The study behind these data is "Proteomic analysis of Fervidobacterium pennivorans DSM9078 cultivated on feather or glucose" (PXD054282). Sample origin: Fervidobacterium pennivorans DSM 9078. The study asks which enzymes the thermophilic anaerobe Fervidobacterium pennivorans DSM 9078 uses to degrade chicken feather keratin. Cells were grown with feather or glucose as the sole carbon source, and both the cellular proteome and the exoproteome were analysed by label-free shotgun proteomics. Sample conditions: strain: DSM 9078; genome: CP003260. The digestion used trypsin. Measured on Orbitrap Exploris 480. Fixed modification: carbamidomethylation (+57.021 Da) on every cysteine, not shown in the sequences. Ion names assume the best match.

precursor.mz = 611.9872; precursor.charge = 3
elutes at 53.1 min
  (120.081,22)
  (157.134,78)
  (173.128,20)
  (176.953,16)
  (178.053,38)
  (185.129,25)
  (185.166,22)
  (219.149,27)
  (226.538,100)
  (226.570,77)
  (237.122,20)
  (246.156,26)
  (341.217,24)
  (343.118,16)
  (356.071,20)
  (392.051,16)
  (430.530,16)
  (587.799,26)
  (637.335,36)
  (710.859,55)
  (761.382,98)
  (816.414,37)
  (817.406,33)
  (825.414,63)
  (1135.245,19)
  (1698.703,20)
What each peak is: 246.156: y2, 816.414: y7, 587.799: y10 2+, 637.335: y11 2+, 710.859: y12 2+, 761.382: y13 2+, 825.414: y14 2+, 185.129: b2, 157.134: a2, 120.081: imm. F
Top hit: ALQTFVSRDDVNIEAR
Certainty: high, 90%
Not ruled out: none close
Elemental formula: C78H128N24O27; Monoisotopic mass: 1832.9381 Da; Precursor error: +0.9 ppm; Explained intensity: 49%; Source protein: Ribosome-associated protein Y (PSrp-1) (Ferpe_0644, H9UB80); Residues: 30-45; Taxon: Fervidobacterium pennivorans